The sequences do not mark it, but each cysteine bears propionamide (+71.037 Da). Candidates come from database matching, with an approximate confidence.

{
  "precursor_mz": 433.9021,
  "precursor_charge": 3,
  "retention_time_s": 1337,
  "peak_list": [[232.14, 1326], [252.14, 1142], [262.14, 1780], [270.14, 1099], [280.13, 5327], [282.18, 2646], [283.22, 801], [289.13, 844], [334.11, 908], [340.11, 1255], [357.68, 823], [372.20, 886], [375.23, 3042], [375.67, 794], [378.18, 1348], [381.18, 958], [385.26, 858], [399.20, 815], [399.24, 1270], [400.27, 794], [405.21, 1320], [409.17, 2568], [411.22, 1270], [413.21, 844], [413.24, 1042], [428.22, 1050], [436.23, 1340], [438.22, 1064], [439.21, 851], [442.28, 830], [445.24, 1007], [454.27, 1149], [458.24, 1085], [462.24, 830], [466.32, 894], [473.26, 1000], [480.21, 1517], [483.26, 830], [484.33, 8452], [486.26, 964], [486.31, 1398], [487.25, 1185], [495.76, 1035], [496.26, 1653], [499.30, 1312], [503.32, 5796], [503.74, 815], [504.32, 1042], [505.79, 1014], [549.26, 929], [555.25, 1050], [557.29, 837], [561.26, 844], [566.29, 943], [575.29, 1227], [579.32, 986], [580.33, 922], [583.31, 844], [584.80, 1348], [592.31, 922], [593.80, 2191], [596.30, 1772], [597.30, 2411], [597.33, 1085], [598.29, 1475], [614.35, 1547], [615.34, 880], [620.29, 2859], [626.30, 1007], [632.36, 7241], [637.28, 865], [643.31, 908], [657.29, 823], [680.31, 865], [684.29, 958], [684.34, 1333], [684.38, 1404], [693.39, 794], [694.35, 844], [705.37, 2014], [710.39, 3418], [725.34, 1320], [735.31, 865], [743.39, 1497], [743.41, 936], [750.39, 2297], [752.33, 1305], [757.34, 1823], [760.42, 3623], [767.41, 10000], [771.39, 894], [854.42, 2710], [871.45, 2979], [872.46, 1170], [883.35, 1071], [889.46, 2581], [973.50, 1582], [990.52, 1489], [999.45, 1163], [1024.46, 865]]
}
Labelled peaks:
262.14,y2 +DK
375.23,y3 +I
503.32,y4 +K
632.36,y5 +E
760.42,y6 +Q
889.46,y7 +E
445.24,y7 2+
990.52,y8 +T
495.76,y8 2+
593.80,y10 2+ +N[-17.0265]V
411.22,b4
614.35,y5-H2O
615.34,y5-NH3
743.39,y6-NH3
372.20,y6-NH3 2+
871.45,y7-H2O
436.23,y7-H2O 2+
973.50,y8-NH3
487.25,y8-NH3 2+
584.80,y10-H2O 2+
282.18,a3
428.22,parent-NH3 3+
486.26,EKID internal
Leading candidate: LN[-17.0265]VTEQEKIDK
How sure: likely, 70%
Alternative assignments: something unlisted (long shot, 30%)
Observed mass: 1298.684 Da

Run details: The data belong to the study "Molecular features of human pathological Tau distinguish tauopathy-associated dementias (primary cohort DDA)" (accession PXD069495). The biological material was derived from Homo sapiens. Sample details: material: cerebral cortex; clinical group: Alzheimer disease; extract: sarkosyl-insoluble fraction. The proteins were cleaved with trypsin. Mass spectrometer: timsTOF Pro.